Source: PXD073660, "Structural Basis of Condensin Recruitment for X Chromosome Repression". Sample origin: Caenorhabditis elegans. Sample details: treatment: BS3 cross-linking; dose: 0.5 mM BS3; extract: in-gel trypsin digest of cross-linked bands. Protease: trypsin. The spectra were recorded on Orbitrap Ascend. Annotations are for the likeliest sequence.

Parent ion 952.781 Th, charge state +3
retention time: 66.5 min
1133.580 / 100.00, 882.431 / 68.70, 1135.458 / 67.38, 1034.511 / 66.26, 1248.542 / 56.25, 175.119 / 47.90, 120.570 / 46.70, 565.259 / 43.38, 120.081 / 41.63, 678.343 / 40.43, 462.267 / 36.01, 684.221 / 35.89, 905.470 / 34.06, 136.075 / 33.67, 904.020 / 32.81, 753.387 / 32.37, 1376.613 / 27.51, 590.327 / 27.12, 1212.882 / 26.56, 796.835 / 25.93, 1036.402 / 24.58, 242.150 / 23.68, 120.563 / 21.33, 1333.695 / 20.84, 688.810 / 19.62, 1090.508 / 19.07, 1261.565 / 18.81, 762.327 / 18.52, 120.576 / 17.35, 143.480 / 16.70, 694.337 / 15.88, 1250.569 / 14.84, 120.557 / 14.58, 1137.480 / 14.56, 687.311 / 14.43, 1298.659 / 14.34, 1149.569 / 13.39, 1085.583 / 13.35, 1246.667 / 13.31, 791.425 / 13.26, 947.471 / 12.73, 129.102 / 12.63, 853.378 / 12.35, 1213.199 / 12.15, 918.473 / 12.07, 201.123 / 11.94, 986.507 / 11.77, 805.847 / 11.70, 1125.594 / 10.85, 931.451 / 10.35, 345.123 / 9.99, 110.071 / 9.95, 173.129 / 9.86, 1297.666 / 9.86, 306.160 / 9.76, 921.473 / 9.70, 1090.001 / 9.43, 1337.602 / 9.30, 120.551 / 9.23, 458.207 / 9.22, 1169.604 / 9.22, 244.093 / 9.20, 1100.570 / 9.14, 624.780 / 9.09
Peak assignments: y(1) +R = 175.119, y(2) +M = 306.160, y(4) +C[Carbamidomethyl]V = 565.259, y(5) +I = 678.343, y(6) +I = 791.425, y(7) +N = 905.470, y(8) +E = 1034.511, y(9) +V = 1133.580, y(10) +I = 1246.667, y(11) +S = 1333.695, b(2) +AD[Carbamidomethyl] = 244.093, b(8) = 1036.402, b(10) +VL = 1248.542, b(10)^2 = 624.780, b(11) +Q = 1376.613, b(11)^2 = 688.810, b(12)^2 +M[Oxidation] = 762.327, b(13)^2 +S = 805.847, b(18)^2 = 1090.001, b(13)-18^2 = 796.835, b(14)-18^2 = 853.378, p-64^3 = 931.451, int SI-28 = 173.129, int SI = 201.123, int LQ = 242.150, imm H = 110.071, imm F = 120.081, imm Y = 136.075, b(18)^2 13C = 1090.508
Peptide: AD[Carbamidomethyl]YEDHTFVLQM[Oxidation]SIVENIIC[Carbamidomethyl]VMR
Confidence in the match: 0.45
Alternatives: ADYEDH[Carbamidomethyl]TFVLQM[Oxidation]SIVENIIC[Carbamidomethyl]VMR [0.10]; [Carbamidomethyl]-ADYEDHTFVLQM[Oxidation]SIVENIIC[Carbamidomethyl]VMR [0.10]
Too few site-determining ions to place the modification firmly.